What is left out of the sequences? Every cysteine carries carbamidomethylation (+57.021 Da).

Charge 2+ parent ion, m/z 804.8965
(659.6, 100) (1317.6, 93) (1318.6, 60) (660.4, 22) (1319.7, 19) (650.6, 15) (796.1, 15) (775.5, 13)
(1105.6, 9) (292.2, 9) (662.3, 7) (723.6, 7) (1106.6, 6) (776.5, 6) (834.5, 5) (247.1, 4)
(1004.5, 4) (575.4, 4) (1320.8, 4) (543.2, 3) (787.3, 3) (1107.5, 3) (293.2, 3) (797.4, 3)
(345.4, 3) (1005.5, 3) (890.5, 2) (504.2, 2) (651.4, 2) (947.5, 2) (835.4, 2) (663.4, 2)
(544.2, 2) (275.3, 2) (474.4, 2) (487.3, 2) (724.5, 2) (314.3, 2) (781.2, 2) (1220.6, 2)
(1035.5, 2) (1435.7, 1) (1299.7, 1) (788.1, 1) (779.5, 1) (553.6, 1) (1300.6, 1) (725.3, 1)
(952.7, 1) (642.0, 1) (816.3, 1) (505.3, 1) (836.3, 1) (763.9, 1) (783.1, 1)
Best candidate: YKPDTNDLSTEAVR
Confidence: 0.99
Intensity explained: 79%
Bond coverage: 9 of 13
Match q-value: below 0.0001
Observed mass: 1607.778 Da
Residues whose order the peaks leave open: P3-D4, T10-E11, A12-R14
Fragment matches: [(345.4, "y3"), (575.4, "y5"), (662.3, "y6"), (775.5, "y7"), (890.5, "y8"), (1004.5, "y9"), (1105.6, "y10"), (1317.6, "y12"), (659.6, "y12++"), (723.6, "y13++"), (292.2, "b2"), (504.2, "b4"), (834.5, "b7"), (947.5, "b8"), (650.6, "y12-H2O++"), (796.1, "precursor-H2O++"), (505.3, "b4 isotope"), (663.4, "y6 isotope"), (776.5, "y7 isotope"), (835.4, "b7 isotope"), (1005.5, "y9 isotope"), (1106.6, "y10 isotope"), (1318.6, "y12 isotope")]

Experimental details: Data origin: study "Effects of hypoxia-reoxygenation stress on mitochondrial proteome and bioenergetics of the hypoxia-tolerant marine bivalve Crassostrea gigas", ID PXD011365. Sample source (organism): Magallana gigas. Experimental condition: material: gill mitochondria; extract: phosphoprotein-enriched mitochondrial proteins. Enzymatic digestion was performed using trypsin. Note that fragmentation was by CID. Fragment tolerance: 0.5 m/z.